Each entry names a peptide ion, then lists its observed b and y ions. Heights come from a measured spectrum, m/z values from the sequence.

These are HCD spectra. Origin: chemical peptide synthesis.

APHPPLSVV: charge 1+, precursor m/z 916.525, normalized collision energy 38
169.097 4 b2
217.155 3 y2
306.156 23 b3
403.209 7 b4
514.324 16 y5
611.376 100 y6
613.346 4 b6
748.435 4 y7

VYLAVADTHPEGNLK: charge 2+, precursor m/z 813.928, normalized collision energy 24
147.113 13 y1
263.139 56 b2
376.223 41 b3
431.261 18 y4
447.260 71 b4
546.329 35 b5
590.801 27 y11^2+
617.366 12 b6
626.320 34 y12^2+
657.357 73 y6
682.862 79 y13^2+
732.393 15 b7
764.394 25 y14^2+
794.416 25 y7
895.463 46 y8
970.499 40 b9
1010.490 53 y9
1081.527 100 y10
1180.596 43 y11
1251.633 29 y12
1364.717 19 y13

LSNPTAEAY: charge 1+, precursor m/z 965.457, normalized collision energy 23
253.118 1 y2
315.166 4 b3
412.219 3 b4
513.267 11 b5
554.246 1 y5
584.304 36 b6
651.298 100 y6
713.346 70 b7
765.341 22 y7
784.384 77 b8
852.373 1 y8

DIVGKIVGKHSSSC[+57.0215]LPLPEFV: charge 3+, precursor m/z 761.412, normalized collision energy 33
118.086 47 y1
229.118 69 b2
265.155 83 y2
328.187 12 b3
385.208 11 b4
491.250 93 y4
513.303 12 b5
567.835 5 b11^2+
626.387 24 b6
725.456 17 b7
734.882 26 b14^2+
839.951 46 b16^2+
896.493 100 b17^2+
1009.541 28 b19^2+

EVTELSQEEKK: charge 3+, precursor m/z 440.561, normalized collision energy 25
138.108 1 y2^2+
147.113 2 y1
229.118 3 b2
267.150 1 y4^2+
275.208 6 y2
331.179 1 y5^2+
374.695 21 y6^2+
404.250 1 y3
431.237 48 y7^2+
459.209 1 b4
495.759 31 y8^2+
533.293 4 y4
546.283 100 y9^2+
587.285 1 b10^2+
595.817 3 y10^2+
661.352 3 y5
748.384 10 y6
861.468 10 y7
990.510 1 y8

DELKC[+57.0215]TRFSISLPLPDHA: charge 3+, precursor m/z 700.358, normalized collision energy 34
227.114 66 y2
245.077 73 b2
325.169 19 y6^2+
342.141 10 y3
358.161 12 b3
381.711 2 y7^2+
439.194 100 y4
452.221 6 b7^2+
486.256 3 b4
525.755 3 b8^2+
552.278 10 y5
569.271 11 b9^2+
625.814 10 b10^2+
649.330 46 y6
669.330 19 b11^2+
725.872 15 b12^2+
727.394 7 y13^2+
762.414 5 y7
774.398 10 b13^2+
807.409 19 y14^2+
830.940 6 b14^2+
849.446 7 y8
871.456 13 y15^2+
936.980 5 b16^2+

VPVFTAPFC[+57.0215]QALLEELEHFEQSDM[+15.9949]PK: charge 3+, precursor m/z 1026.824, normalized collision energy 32
147.113 10 y1
197.128 100 b2
244.166 40 y2
296.197 28 b3
391.201 17 y3
443.265 19 b4
506.228 5 y4
544.313 10 b5
593.260 9 y5
615.350 18 b6
712.403 3 b7
850.361 10 y7
859.471 4 b8
997.430 12 y8
1134.488 14 y9
1184.035 5 y19^2+
1218.598 5 b11
1232.562 62 y20^2+
1263.531 15 y10
1268.080 14 y21^2+
1287.123 7 b22^2+
1318.604 16 y22^2+
1331.682 5 b12
1634.700 13 y13

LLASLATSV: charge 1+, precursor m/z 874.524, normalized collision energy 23
205.118 2 y2
227.175 5 b2
298.213 10 b3
306.166 8 y3
377.203 7 y4
385.245 36 b4
490.287 21 y5
498.329 63 b5
569.366 100 b6
577.319 24 y6
648.356 20 y7
670.413 76 b7
757.445 39 b8
761.440 2 y8

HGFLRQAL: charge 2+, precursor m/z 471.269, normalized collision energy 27
132.102 3 y1
195.088 25 b2
203.139 2 y2
306.174 3 b5^2+
331.198 1 y3
342.156 6 b3
370.204 5 b6^2+
405.722 14 b7^2+
455.240 2 b4
487.299 5 y4
600.383 13 y5
611.341 3 b5
739.400 1 b6
747.451 30 y6
804.473 100 y7
810.437 2 b7

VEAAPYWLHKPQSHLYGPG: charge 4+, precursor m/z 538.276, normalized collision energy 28
173.092 98 y2
229.118 84 b2
230.114 61 y3
300.155 26 b3
371.193 12 b4
393.177 9 y4
468.245 2 b5
474.251 4 b12^3+
478.235 5 y9^2+
506.261 4 y5
507.265 4 y13^3+
542.283 6 y10^2+
561.619 4 y14^3+
593.970 100 y15^3+
610.812 21 y11^2+
617.649 18 y16^3+
631.309 4 b6
641.328 18 y17^3+
667.354 18 y12^2+
684.343 6 y18^3+
760.394 21 y13^2+
841.926 10 y14^2+
890.452 47 y15^2+
925.970 6 y16^2+
955.463 15 y9

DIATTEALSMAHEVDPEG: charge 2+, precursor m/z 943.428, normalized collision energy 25
205.082 2 y2
229.118 9 b2
300.155 7 b3
302.135 100 y3
401.203 7 b4
417.162 43 y4
502.251 1 b5
631.293 4 b6
702.330 11 b7
782.332 7 y7
792.864 2 b15^2+
815.415 9 b8
841.391 2 b16^2+
853.369 7 y8
902.447 4 b9
984.409 8 y9
1071.441 22 y10
1104.524 2 b11
1184.525 10 y11
1241.583 3 b12
1255.562 9 y12
1370.626 2 b13
1384.605 4 y13
1469.694 13 b14
1485.653 1 y14
1584.721 7 b15

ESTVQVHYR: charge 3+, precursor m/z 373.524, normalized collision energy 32
175.119 37 y1
217.082 2 b2
238.124 45 y3^2+
287.658 14 y4^2+
338.182 71 y2
351.688 15 y5^2+
401.222 29 y6^2+
451.746 4 y7^2+
475.241 100 y3
495.262 1 y8^2+
574.310 89 y4
702.368 75 y5
801.437 9 y6

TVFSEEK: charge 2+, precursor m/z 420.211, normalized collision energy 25
147.113 2 y1
201.123 28 b2
276.155 5 y2
320.153 2 y5^2+
369.687 1 y6^2+
405.198 1 y3
492.230 10 y4
639.298 100 y5
738.367 4 y6